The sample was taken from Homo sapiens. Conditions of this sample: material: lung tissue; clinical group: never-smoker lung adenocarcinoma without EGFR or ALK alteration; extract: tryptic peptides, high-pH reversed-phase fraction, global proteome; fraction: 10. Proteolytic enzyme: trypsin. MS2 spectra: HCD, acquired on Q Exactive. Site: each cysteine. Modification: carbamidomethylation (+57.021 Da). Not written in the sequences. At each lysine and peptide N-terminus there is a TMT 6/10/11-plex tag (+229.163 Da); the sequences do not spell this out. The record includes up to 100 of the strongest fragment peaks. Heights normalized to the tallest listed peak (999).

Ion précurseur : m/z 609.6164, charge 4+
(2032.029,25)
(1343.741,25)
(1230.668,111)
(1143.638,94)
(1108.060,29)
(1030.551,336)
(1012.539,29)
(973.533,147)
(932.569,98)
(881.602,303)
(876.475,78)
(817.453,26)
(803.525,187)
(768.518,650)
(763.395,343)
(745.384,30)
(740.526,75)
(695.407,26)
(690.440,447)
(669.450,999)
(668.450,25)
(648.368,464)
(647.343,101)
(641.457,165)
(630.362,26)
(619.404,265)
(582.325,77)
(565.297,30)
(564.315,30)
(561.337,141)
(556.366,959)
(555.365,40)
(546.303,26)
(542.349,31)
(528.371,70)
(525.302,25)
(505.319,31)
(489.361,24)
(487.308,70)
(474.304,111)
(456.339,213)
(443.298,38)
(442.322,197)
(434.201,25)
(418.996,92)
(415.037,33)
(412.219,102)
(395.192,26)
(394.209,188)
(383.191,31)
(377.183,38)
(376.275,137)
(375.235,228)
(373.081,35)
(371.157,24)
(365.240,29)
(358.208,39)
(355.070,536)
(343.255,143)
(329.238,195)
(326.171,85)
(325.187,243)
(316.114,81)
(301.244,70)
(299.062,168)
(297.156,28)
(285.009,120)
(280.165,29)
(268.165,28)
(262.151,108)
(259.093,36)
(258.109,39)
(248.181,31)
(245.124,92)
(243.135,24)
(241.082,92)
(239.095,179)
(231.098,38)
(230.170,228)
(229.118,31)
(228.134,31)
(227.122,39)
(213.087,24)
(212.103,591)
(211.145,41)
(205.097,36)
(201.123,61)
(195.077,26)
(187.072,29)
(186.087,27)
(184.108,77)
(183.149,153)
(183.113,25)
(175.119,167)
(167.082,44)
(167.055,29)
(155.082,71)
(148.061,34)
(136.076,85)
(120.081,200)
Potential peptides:
1) VLNLVLPNLSLGPIDSSVLSR [99%]
PTMs: only the fixed ones; Molecular formula: C107[13C]4H192N27[15N]O32; Intensity explained: 64%; Bond coverage: 18 of 20; From protein: Monoglyceride lipase (MGLL, Q99685); Position in protein: 166-186; Measured neutral mass: 2434.436 Da
Peak labels: 155.08 [internal-GP], 175.12 [y1], 183.11 [internal-LS-H2O], 183.15 [internal-LP-CO], 184.11 [internal-PN-CO], 201.12 [internal-LS], 211.15 [internal-LP], 212.10 [internal-PN], 228.13 [internal-LN], 229.12 [internal-ID], 230.17 [cleaved tag], 245.12 [y2-NH3], 262.15 [y2], 268.17 [internal-LGP], 301.24 [a1], 325.19 [internal-LPN], 326.17 [internal-PID], 329.24 [b1], 358.21 [y3-NH3], 375.24 [y3], 383.19 [internal-GPID], 412.22 [internal-PNLS], 442.32 [b2], 474.30 [y4], 525.30 [internal-PNLSL], 528.37 [a3], 556.37 [b3], 561.34 [y5], 582.33 [internal-PNLSLG], 630.36 [y6-H2O], 641.46 [a4], 648.37 [y6], 669.45 [b4], 740.53 [a5], 745.38 [y7-H2O], 763.40 [y7], 768.52 [b5], 876.48 [y8], 881.60 [b6], 973.53 [y9], 1012.54 [y10-H2O], 1030.55 [y10], 1143.64 [y11], 1230.67 [y12]